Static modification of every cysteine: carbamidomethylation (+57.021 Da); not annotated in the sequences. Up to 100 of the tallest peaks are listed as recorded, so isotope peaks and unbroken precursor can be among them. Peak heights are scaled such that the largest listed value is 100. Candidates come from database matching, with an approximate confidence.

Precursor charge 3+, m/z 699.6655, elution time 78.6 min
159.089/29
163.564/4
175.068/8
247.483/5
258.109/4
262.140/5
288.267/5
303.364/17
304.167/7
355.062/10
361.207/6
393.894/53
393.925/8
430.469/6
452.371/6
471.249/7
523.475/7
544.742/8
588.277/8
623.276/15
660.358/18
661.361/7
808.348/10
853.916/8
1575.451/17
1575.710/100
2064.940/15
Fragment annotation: 262.14 [y2], 361.21 [y3], 660.36 [y6], 623.28 [b5], 808.35 [b7], 159.09 [imm. W], 661.36 [y6 isotope]
First choice: HQDELNASWNELADLVDK (0.90)
Elemental formula: C90H137N25O33
Bond coverage: 5 of 17
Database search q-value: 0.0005
Organism: Schistosoma mansoni
Neutral mass: 2095.975 Da

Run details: Sample species: Schistosoma mansoni. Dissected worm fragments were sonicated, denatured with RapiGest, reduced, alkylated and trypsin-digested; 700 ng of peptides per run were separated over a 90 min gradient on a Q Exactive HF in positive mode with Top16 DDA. Sample details: material: esophageal fragment of adult worm; time: adult, 45 days after mouse infection. The sample was digested using trypsin. The measurements were made on Q Exactive HF.